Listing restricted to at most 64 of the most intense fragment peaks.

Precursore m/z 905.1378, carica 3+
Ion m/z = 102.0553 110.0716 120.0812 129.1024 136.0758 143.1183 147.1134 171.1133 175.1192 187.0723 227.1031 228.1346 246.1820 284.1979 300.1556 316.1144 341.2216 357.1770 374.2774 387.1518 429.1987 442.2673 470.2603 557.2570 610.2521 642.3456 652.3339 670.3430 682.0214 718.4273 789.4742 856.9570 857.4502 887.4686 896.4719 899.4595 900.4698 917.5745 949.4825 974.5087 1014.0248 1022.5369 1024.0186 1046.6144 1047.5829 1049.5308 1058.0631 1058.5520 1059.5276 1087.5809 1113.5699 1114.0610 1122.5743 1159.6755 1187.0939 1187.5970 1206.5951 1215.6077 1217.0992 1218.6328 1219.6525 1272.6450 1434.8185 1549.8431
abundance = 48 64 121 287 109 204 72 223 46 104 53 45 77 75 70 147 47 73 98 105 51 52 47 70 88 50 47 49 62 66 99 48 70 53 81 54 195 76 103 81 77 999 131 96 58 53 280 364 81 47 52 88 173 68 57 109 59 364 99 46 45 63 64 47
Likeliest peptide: GLIGEEAPFSYDQFLEKAMNVKVK
Assignment confidence: 0.99
PTMs: none
Mass error: +3.0 ppm
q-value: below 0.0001
Protein match: Small ribosomal subunit protein uS2 (rps2, Q6LZG2)
Location: 181-204
Identified fragments: 102.06: imm(E) | 120.08: imm(F) | 129.10: y1-H2O | 136.08: imm(Y) | 143.12: a2 | 147.11: y1 | 171.11: b2 | 187.07: int. GE | 246.18: y2 | 284.20: b3 | 300.16: int. IGE | 316.11: int. GEE | 341.22: b4 | 374.28: y3 | 387.15: int. GEEA | 429.20: int. IGEE | 442.27: a5 | 470.26: b5 | 610.25: int. PFSYD | 642.35: a7 | 652.33: b7-H2O | 670.34: b7 | 718.43: y6 | 789.47: y7 | 856.96: y14++ | 899.46: precursor-NH3+++ | 900.47: y15++ | 1014.02: y17-NH3++ | 1022.54: y17++ | 1046.61: y9 | 1049.53: y18-NH3++ | 1058.06: y18++ | 1113.57: y19-H2O++ | 1114.06: y19-NH3++ | 1122.57: y19++ | 1187.09: y20++ | 1187.60: y20++ iso1 | 1206.60: y21-H2O++ | 1215.61: y21++ | 1434.82: y12 | 1549.84: y13

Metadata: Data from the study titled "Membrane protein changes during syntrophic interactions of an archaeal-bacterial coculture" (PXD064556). The study's record names Nitratidesulfovibrio vulgaris str. Hildenborough and Methanococcus maripaludis S2. Experimental condition: treatment: monoculture; material: whole cells; medium: CCMA medium, anaerobic, 37 °C; time: stationary phase. Digest: trypsin. Acquired on Orbitrap Exploris 480 with HCD.